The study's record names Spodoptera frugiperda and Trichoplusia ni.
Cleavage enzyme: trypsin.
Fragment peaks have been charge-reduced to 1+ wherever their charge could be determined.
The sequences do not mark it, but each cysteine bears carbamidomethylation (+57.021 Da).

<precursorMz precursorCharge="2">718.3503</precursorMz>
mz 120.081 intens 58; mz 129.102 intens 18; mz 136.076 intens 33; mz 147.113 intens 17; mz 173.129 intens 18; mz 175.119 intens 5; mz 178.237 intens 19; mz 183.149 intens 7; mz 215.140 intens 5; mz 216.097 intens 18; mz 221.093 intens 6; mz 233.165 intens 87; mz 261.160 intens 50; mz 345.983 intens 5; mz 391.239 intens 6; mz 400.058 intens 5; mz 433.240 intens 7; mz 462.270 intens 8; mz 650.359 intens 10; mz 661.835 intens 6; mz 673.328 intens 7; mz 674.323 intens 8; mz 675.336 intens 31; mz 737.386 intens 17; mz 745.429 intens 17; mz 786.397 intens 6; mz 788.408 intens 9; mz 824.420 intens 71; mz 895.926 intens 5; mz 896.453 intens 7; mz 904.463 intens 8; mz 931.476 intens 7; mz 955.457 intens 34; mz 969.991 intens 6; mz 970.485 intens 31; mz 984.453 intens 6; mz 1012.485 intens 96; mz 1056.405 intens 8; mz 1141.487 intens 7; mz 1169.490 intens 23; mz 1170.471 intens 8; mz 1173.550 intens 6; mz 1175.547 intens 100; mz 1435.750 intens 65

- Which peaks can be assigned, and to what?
  y1 (147.11), y3 (391.24), y4 (462.27), y6 (650.36), y7 (737.39), y8 (824.42), y9 (955.46), y10 (1012.49), y11 (1175.55), b2 (261.16), y1-H2O (129.10), a2 (233.17), int. YG (221.09), F immonium (120.08), Y immonium (136.08)

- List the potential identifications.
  {"LFYGMSSSTAMLK": "very high"}

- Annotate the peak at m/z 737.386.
  The ion at m/z 737.386 is y7, corresponding to the last 7 residues (SSTAMLK), charge 1+.

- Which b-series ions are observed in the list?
  b2.

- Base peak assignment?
  The peak at m/z 1175.547 is y11: the last 11 residues (YGMSSSTAMLK), charge 1+.

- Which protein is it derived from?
  GMP reductase (LOC113494314, A0A7E5VJD3, Trichoplusia ni), residues 266 to 278.